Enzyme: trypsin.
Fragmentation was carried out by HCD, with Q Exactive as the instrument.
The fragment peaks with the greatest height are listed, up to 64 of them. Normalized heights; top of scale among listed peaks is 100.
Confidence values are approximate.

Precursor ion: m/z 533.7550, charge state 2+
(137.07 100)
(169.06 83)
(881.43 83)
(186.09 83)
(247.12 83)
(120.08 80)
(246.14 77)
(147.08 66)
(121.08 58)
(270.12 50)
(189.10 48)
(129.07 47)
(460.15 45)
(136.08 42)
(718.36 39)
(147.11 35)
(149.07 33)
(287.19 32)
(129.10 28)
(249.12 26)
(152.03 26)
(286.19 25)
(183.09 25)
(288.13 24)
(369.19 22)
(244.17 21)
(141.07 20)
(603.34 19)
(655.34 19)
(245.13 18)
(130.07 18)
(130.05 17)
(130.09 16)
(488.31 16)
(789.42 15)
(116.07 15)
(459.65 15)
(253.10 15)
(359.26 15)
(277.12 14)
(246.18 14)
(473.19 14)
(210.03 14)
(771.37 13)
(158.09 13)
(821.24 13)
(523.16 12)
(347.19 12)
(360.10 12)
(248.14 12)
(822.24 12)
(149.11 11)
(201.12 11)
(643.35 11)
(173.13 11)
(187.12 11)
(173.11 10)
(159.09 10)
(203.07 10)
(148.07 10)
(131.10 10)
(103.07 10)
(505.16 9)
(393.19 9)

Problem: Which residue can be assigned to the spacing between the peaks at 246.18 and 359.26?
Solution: A gap of 113.08 fits leucine or isoleucine (L/I), residue mass 113.08.

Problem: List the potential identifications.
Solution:
  GQYDDELVK	99%

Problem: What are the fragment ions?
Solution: b2-NH3 169.06, y7 881.43, b2 186.09, immonium Y 136.08, y6 718.36, y1 147.11, y1-H2O 129.10, y5 603.34, y1-NH3 130.09, y4 488.31, y3 359.26, y2 246.18, internal-DDEL 473.19, a2 158.09, internal-YDDE 523.16, internal-DDE 360.10

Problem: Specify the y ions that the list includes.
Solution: y1, y2, y3, y4, y5, y6 and y7.

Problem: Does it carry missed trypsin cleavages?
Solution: No missed cleavages.